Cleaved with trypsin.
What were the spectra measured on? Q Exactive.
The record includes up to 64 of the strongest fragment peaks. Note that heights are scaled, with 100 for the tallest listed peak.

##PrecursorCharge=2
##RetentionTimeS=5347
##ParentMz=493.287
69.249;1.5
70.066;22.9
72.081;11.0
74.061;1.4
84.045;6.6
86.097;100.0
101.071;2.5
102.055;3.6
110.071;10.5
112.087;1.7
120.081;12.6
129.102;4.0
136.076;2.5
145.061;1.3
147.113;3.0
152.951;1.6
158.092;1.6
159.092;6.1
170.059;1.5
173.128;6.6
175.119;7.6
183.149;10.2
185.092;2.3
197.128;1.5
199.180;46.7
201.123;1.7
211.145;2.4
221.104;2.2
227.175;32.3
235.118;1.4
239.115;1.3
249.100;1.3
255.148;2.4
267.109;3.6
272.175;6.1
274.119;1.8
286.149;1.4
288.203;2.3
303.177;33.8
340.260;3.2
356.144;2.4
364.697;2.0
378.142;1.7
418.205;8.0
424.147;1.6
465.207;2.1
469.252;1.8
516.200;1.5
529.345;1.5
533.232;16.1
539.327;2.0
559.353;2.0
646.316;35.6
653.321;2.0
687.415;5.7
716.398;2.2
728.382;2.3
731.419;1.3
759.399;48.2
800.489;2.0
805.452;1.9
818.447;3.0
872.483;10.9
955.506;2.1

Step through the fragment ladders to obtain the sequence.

At charge 2+, a precursor m/z of 493.287 gives a neutral mass of 984.559 Da.

y series, read from the C-terminus, starting from water plus a proton (19.018):
y1 175.119: +156.101 = R
y2 303.177: +128.058 = Q
y3 418.205: +115.028 = D
y4 533.232: +115.027 = D
y5 646.316: +113.084 = L/I
y6 759.399: +113.083 = L/I
y7 872.483: +113.084 = L/I
Gap from the last y ion to MH+: 113.08 = L/I

b series from the N-terminal end, starting value H+ (1.007):
b2 227.175: +226.168 = tentatively L/I + L/I
b3 340.260: +113.085 = L/I

Answer: the peptide is LLILDDQR, with calculated mass 984.560 Da. The ladders do not distinguish L from I.

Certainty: 99%
What each peak is: 86.097 (imm L/I), 759.399 (y6), 199.180 (a2), 646.316 (y5), 303.177 (y2), 227.175 (b2), 533.232 (y4), 872.483 (y7), 418.205 (y3), 175.119 (y1), 84.045 (imm Q-NH3), 340.260 (b3), 101.071 (imm Q), 112.087 (imm R-NH3), 158.092 (y1-NH3), 516.200 (y4-NH3), 286.149 (y2-NH3)